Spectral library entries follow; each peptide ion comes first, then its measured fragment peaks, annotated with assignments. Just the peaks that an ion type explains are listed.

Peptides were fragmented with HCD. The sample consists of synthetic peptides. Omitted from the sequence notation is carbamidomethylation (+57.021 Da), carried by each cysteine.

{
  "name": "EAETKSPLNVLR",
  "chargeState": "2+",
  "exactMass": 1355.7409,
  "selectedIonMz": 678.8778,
  "msms": {"158.09": [0.021, "y1-NH3"],"167.08": [0.022, "int. SP-H2O"],"173.09": [0.193, "a2"],"175.12": [0.176, "y1"],"183.08": [0.165, "b2-H2O"],"185.09": [0.067, "int. SP"],"201.09": [0.199, "b2"],"203.10": [0.020, "int. ET-CO"],"212.14": [0.062, "int. TK-H2O"],"213.09": [0.082, "int. ET-H2O"],"230.15": [0.224, "int. TK"],"231.10": [0.072, "int. ET"],"271.18": [0.036, "y2-NH3"],"288.20": [0.054, "y2"],"302.13": [0.035, "a3"],"312.12": [0.092, "b3-H2O"],"317.18": [0.037, "int. TKS"],"325.19": [0.068, "int. PLN"],"330.13": [0.091, "b3"],"356.23": [0.026, "y6 2+"],"387.27": [0.033, "y3"],"412.22": [0.045, "int. SPLN"],"413.17": [0.053, "b4-H2O"],"424.26": [0.062, "int. PLNV"],"431.18": [0.022, "b4"],"463.79": [0.030, "y8 2+"],"484.29": [0.033, "y4-NH3"],"501.31": [0.060, "y4"],"569.83": [0.023, "y10-H2O 2+"],"614.40": [0.052, "y5"],"628.29": [0.058, "b6-H2O"],"646.31": [0.044, "b6"],"669.87": [0.034, "parent-H2O 2+"],"694.43": [0.051, "y6-NH3"],"711.45": [0.854, "y6"],"780.47": [0.071, "y7-H2O"],"781.46": [0.060, "y7-NH3"],"798.48": [1.000, "y7"],"909.55": [0.027, "y8-NH3"],"926.58": [0.286, "y8"],"1027.63": [0.218, "y9"],"1156.67": [0.070, "y10"]}
}
How sure: high